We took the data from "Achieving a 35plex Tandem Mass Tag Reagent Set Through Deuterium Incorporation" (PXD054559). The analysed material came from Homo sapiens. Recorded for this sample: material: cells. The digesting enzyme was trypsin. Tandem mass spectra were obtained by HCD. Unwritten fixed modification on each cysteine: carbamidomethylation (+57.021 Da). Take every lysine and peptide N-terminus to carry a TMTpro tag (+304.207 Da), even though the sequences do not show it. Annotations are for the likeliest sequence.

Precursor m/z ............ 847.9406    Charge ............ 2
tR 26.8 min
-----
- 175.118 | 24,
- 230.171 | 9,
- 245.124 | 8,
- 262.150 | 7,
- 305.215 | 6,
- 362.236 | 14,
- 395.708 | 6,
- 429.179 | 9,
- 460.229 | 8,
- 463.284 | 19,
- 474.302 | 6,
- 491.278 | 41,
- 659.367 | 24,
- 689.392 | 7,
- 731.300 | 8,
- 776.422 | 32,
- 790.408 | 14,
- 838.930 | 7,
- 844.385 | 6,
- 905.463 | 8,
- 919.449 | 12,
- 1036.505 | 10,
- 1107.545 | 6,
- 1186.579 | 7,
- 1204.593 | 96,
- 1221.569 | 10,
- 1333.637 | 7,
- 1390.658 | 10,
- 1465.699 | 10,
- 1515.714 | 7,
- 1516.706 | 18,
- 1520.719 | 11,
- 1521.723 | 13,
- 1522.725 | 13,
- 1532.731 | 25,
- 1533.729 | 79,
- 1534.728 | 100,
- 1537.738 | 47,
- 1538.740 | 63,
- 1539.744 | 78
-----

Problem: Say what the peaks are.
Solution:
- 175.118: y1
- 262.150: y2
- 474.302: y4
- 689.392: y6
- 776.422: y7
- 905.463: y8
- 1036.505: y9
- 1107.545: y10
- 1204.593: y11
- 1333.637: y12
- 362.236: b1
- 491.278: b2
- 659.367: b4
- 790.408: b5
- 919.449: b6
- 1221.569: b9
- 245.124: y2-NH3
- 1186.579: y11-H2O
- 463.284: a2
- 838.930: parent-H2O++
- 429.179: int. EPAM
- 305.215: tag ion

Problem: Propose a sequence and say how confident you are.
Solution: GEPAMESSQIVSR
Match probability: 99%

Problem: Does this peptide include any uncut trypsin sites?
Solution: Zero missed sites.

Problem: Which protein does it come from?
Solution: Pericentriolar material 1 protein (PCM1, Q15154), residues 196 to 208.

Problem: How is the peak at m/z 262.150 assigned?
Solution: It is y2 at m/z 262.150: the last 2 residues (SR), charge 1+.

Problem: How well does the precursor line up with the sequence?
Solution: The theoretical m/z is 847.9388, which gives an error of +2.2 ppm.